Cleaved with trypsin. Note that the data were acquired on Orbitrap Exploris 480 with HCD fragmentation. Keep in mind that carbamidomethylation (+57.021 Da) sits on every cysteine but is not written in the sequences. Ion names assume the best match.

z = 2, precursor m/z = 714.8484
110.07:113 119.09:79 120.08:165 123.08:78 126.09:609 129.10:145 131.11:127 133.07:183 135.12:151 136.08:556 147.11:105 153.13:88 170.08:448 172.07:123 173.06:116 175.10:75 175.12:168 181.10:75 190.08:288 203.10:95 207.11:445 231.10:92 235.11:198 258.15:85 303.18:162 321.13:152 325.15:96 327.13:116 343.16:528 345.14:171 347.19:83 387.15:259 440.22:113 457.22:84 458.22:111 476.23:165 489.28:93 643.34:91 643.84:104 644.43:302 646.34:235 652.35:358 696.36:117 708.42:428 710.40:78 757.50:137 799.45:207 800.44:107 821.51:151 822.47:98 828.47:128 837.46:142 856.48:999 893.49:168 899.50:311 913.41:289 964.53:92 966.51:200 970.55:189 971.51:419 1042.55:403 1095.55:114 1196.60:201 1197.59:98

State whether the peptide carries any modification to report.
Yes, modified as follows: malonylation on K3.

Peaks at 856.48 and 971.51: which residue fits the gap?
That is a gap of 115.03, so it matches aspartate (D) (residue mass 115.03).

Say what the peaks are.
147.11 = y1 +K | 347.19 = y3 +AE | 476.23 = y4 +E | 646.34 = y6 +GL | 856.48 = y8 +PL | 971.51 = y9 +D | 1042.55 = y10 +A | 173.06 = b2 +DG | 387.15 = b3 +K[Malonyl] | 129.10 = y1-H2O | 258.15 = y2-H2O | 458.22 = y4-H2O | 343.16 = int GK[Malonyl]A

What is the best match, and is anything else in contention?
DGK[Malonyl]ADPLGLEAEK - confident, 99%

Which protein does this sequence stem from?
Cytosolic 10-formyltetrahydrofolate dehydrogenase (Aldh1l1, Q8R0Y6), residues 36 to 48.

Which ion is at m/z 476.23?
Peak m/z 476.23 -> y4: the last 4 residues (EAEK), charge 1+.

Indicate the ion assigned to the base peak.
m/z 856.48 is assigned as y8, that is, the last 8 residues (PLGLEAEK), charge 1+.

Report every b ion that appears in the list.
b2 and b3.